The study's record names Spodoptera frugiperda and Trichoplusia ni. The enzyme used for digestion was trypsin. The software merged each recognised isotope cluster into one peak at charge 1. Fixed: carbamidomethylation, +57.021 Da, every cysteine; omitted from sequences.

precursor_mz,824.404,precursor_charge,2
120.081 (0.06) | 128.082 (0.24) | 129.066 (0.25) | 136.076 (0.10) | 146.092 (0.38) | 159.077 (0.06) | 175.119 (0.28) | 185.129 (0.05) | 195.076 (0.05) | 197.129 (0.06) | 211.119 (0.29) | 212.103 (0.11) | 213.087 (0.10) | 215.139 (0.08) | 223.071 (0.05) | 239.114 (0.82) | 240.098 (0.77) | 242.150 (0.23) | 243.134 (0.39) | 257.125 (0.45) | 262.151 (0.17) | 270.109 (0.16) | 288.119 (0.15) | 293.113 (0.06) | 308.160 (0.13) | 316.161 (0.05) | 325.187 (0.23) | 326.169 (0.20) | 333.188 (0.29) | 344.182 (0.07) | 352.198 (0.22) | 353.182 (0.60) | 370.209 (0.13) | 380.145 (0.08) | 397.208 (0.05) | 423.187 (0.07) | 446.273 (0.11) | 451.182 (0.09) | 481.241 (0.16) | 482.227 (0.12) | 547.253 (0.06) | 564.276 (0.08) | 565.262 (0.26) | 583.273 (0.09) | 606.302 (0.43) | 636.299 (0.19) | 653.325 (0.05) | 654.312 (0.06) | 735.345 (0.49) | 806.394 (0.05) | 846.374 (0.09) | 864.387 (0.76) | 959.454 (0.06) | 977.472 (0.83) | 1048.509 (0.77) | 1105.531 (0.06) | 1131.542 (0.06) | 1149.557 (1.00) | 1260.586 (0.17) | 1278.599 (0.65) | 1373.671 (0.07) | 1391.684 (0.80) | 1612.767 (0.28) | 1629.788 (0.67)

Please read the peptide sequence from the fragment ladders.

The precursor ion (m/z 824.404, charge 2+) has a neutral mass of 1646.793 Da.

y series, C-terminal residue first, counted from water plus a proton (19.018):
y1 175.119: +156.101 = R
y2 262.151: +87.032 = S
y3 333.188: +71.037 = A
y4 446.273: +113.085 = L/I
y5 606.302: +160.029 = C(+57.02)
y6 735.345: +129.043 = E
y7 864.387: +129.042 = E
y8 977.472: +113.085 = L/I
y9 1048.509: +71.037 = A
y10 1149.557: +101.048 = T
y11 1278.599: +129.042 = E
y12 1391.684: +113.085 = L/I
MH+ - last y ion: 256.12 = a mass that would fit Q + Q

b series from the N-terminal end, starting value H+ (1.007):
b2 257.125: +256.118 = a mass that would fit Q + Q
b3 370.209: +113.084 = L/I

Sequence with mass gaps: <256.118>LETALEECLASR. Leu and Ile weigh the same, so both are written L.

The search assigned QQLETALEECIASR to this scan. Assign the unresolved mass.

QQ weighs 256.117, for the gap of 256.118.
Calculated mass 1646.793 Da; observed 1646.793 Da.

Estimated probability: 0.99
Peaks accounted for:
1149.557,y10
977.472,y8
239.114,b2-H2O
1391.684,y12
240.098,b2-NH3
1048.509,y9
864.387,y7
1278.599,y11
353.182,b3-NH3
735.345,y6
257.125,b2
606.302,y5
243.134,internal-LE
333.188,y3
175.119,y1
242.150,internal-QL
352.198,b3-H2O
326.169,internal-LET-H2O
262.151,y2
1260.586,y11-H2O
481.241,b4-H2O
370.209,b3
482.227,b4-NH3
446.273,y4
846.374,y7-H2O
583.273,b5-NH3
215.139,internal-LE-CO
344.182,internal-LET
1373.671,y12-H2O
1131.542,y10-H2O
654.312,b6-NH3
159.077,internal-AS
959.454,y8-H2O
653.325,b6-H2O
185.129,internal-AL
316.161,y3-NH3